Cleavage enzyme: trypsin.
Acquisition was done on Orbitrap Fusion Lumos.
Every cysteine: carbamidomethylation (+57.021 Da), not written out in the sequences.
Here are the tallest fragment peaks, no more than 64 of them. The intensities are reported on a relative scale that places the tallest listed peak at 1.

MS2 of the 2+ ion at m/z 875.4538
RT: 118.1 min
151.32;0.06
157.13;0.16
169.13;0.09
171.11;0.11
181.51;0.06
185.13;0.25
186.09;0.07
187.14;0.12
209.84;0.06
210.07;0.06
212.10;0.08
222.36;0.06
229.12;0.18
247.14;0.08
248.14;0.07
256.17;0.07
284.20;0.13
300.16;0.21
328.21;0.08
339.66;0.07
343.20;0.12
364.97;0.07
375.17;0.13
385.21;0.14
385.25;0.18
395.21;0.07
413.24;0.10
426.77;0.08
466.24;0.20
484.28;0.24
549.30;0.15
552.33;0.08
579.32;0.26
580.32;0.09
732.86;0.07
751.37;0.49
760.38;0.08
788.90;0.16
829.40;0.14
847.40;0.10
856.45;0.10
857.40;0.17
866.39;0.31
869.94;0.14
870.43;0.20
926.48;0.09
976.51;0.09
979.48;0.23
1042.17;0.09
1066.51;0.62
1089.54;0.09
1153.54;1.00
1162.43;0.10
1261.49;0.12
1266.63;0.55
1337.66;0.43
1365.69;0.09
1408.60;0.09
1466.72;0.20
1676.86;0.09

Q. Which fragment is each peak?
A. a2 at 157.13, int AV at 171.11, b2 at 185.13, int VE at 229.12, b3 at 284.20, int AVE at 300.16, y3 at 395.21, b4 at 413.24, y4 at 466.24, b5 at 484.28, y5 at 579.32, y7 at 751.37, y8 at 866.39, y9 at 979.48, y10 at 1066.51, y11 at 1153.54, y12 at 1266.63, y13 at 1337.66, y14 at 1466.72

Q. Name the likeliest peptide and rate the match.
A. LAVEALSSLDGDLAGRY (confidence 99%)